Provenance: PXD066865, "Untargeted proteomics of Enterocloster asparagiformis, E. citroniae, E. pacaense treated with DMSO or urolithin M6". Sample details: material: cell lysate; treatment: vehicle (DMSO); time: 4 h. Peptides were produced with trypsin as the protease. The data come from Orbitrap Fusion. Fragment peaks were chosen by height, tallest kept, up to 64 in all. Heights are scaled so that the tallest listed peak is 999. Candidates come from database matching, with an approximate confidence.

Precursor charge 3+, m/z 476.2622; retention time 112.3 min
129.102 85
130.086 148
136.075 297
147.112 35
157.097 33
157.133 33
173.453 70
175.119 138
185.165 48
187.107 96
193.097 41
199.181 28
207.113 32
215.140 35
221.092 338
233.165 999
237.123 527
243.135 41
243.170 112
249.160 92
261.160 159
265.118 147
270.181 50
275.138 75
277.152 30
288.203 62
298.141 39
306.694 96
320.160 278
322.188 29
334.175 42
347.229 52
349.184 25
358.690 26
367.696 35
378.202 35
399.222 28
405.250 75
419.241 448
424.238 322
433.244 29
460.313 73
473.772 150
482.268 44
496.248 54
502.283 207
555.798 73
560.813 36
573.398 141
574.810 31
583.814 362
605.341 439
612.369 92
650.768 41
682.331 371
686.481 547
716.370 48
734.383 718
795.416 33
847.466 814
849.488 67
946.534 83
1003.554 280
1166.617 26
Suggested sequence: FIYGVLEK[Carboxymethyl]PFR [75%]
Marked peaks: internal-GV-28 = 129.102 | imm. Y = 136.075 | internal-GV = 157.097 | y_1 = 175.119 | internal-YG-28 = 193.097 | internal-LE-28 = 215.140 | internal-YG = 221.092 | a_2 = 233.165 | internal-LE = 243.135 | internal-IY-28 = 249.160 | b_2 = 261.160 | internal-GVL = 270.181 | internal-IY = 277.152 | internal-YGV = 320.160 | y_2 = 322.188 | internal-IYG = 334.175 | y_5-18(2+) = 358.690 | y_5(2+) = 367.696 | internal-GVLE = 399.222 | y_3 = 419.241 | y_6(2+) = 424.238 | internal-IYGV = 433.244 | y_7(2+) = 473.772 | y_8(2+) = 502.283 | y_9-18(2+) = 574.810 | y_9(2+) = 583.814 | y_4 = 605.341 | y_5-18 = 716.370 | y_5 = 734.383 | y_6 = 847.466 | y_7 = 946.534 | y_8 = 1003.554 | y_9 = 1166.617